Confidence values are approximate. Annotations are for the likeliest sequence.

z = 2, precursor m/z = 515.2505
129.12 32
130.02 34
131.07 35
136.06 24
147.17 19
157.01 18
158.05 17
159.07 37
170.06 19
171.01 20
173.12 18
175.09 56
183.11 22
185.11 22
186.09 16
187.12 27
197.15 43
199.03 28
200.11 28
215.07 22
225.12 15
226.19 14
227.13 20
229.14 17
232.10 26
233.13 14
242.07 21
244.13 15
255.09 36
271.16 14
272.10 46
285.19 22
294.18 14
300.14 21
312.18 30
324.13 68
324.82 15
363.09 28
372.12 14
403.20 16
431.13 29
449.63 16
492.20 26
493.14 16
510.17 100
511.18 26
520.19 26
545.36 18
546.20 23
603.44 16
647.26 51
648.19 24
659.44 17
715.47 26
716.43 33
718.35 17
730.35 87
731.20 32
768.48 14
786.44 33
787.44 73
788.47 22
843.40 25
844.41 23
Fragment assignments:
- y1+, 175.09
- a2+, 197.15
- y2-NH3+, 215.07
- b2+, 225.12
- y2+, 232.10
- b3-H2O+, 294.18
- b3+, 312.18
- y5++, 324.13
- y3+, 363.09
- y7++, 403.20
- a5+ or y4-H2O+, 492.20
- y4+, 510.17
- y4+ iso1, 511.18
- b5+, 520.19
- y5+, 647.26
- y5+ iso1, 648.19
- y6+, 718.35
Interpretation: (-17.03)-QISAHFMGR, 99%
Calculated monoisotopic mass: 1028.4862 Da
Explained intensity: 33%
Backbone bonds with an ion: 7 of 8
Source protein: BDNF/NT-3 growth factors receptor (Ntrk2, Q63604)
Location: 373-381
Measured neutral mass: 1028.486 Da
Order not shown by the fragments: Q1-I2

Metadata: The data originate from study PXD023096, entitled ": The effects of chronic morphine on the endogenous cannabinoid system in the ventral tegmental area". The specimen is from Rattus norvegicus. Sample conditions: strain: Sprague Dawley; material: ventral tegmental area tissue; extract: RIPA lysate, SDS-PAGE in-gel trypsin digest. Recorded on Orbitrap Fusion Lumos. Fragment m/z values are accurate only to about 0.5.